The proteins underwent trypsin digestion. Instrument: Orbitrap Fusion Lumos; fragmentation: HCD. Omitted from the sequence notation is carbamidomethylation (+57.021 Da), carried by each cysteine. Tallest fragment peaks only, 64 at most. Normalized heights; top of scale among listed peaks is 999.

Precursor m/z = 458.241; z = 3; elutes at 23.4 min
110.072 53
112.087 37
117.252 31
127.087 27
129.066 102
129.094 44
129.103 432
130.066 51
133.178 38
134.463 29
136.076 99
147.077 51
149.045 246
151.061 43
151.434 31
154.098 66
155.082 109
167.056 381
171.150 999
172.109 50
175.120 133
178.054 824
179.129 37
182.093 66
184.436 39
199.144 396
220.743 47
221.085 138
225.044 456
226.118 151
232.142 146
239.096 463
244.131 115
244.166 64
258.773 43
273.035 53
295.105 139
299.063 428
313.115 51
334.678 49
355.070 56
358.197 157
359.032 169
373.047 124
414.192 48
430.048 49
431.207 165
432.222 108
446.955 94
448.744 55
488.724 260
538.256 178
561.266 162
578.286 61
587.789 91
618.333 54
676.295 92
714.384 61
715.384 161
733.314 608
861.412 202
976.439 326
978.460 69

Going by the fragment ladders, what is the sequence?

The precursor appears at m/z 458.241 with charge 3+; its neutral mass is 1371.701 Da.

Stepping through the y ions from the C-terminus, beginning from water plus a proton (19.018):
y1 175.120: +156.102 = R
y2 232.142: +57.022 = G
y4 432.222: +200.080 = possibly A + E (order not shown)
y5 561.266: +129.044 = E
y6 676.295: +115.029 = D
y7 733.314: +57.019 = G
y8 861.412: +128.098 = K
y9 976.439: +115.027 = D
What remains between the final y ion and the whole peptide (MH+)? 396.27 = residues left unassigned

Reading, N- to C-terminus: {396.27}DKGDE{200.080}GR (unresolved stretches are given as masses).

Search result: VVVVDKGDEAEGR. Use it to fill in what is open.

Gap 396.27 -> VVVV (396.274)
Gap 200.080 -> AE (200.080)
Peptide mass: 1371.699 Da (calculated).

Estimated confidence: near certain, 99%
Fragment matches: y1 175.120, y2 232.142, y4 432.222, y5 561.266, y6 676.295, y7 733.314, y8 861.412, y8++ 431.207, y9 976.439, y9++ 488.724, y10++ 538.256, y11++ 587.789, b2 199.144, a2 171.150, immonium R-NH3 112.087